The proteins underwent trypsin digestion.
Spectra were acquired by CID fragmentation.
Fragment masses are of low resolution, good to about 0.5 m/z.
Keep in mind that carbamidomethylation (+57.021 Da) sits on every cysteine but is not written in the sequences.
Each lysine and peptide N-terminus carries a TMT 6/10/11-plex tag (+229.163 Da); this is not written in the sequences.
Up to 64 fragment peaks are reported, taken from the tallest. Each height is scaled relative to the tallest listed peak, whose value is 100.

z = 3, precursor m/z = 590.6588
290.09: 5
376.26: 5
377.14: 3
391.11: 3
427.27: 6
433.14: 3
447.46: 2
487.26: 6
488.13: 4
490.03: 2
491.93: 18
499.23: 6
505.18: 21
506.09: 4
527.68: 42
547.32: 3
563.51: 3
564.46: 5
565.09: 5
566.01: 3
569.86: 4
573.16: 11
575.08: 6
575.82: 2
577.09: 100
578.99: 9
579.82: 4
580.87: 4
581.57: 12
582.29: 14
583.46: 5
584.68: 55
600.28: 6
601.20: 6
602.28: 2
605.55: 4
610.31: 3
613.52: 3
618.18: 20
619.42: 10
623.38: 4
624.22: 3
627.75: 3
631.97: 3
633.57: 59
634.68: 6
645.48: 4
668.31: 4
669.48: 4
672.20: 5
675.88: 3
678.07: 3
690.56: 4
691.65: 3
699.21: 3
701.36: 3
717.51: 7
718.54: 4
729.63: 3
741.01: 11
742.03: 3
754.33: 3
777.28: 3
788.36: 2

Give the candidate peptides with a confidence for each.
* ANIPEVEAVLNTDR	0.99

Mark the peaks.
{"y2": 290.09, "y3": 391.11, "b7++": 491.93, "y4": 505.18, "y4 isotope": 506.09, "b8++": 527.68, "y10++": 573.16, "b9++": 577.09, "prec-H2O+++": 584.68, "y5": 618.18, "b10++": 633.57, "b12++": 741.01, "b5": 754.33, "y7": 788.36}

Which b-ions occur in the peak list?
b5, b7, b8, b9, b10 and b12.

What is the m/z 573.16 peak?
The ion y10++ accounts for m/z 573.16: the last 10 residues (EVEAVLNTDR), charge 2+.

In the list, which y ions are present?
y2, y3, y4, y5, y7 and y10.